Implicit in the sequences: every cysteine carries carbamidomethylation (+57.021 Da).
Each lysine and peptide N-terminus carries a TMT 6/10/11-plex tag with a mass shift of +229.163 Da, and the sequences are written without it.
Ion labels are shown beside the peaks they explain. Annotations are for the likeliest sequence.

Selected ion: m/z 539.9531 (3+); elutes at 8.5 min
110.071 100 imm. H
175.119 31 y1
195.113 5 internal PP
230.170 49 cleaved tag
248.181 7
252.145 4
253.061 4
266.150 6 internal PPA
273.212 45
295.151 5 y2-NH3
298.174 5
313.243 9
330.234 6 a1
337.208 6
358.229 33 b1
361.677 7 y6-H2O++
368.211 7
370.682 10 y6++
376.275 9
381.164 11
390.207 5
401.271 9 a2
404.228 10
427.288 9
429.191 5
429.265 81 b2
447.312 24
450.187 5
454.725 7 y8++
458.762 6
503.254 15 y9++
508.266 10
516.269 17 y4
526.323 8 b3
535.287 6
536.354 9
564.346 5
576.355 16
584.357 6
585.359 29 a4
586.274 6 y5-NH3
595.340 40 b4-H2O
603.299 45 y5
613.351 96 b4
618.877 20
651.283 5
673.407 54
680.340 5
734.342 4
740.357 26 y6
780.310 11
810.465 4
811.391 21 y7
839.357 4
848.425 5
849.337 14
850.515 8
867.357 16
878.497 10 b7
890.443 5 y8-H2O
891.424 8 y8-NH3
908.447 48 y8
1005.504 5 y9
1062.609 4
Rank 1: QAPSPPAHSGFHR (confident, 99%)
Modifications: only the fixed ones
Precursor error: +0.0 ppm
Explained intensity: 66%
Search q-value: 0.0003
Source protein: Phosphatidylethanolamine-binding protein 4 (PEBP4, Q96S96)
Measured neutral mass: 1616.837 Da
Cleavage: one end was not made by the enzyme

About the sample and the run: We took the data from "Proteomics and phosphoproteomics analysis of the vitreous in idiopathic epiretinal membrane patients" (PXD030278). Sample: Homo sapiens. Sample conditions: material: vitreous humor. Digestion was done with trypsin. Acquisition: HCD on Orbitrap Exploris 480.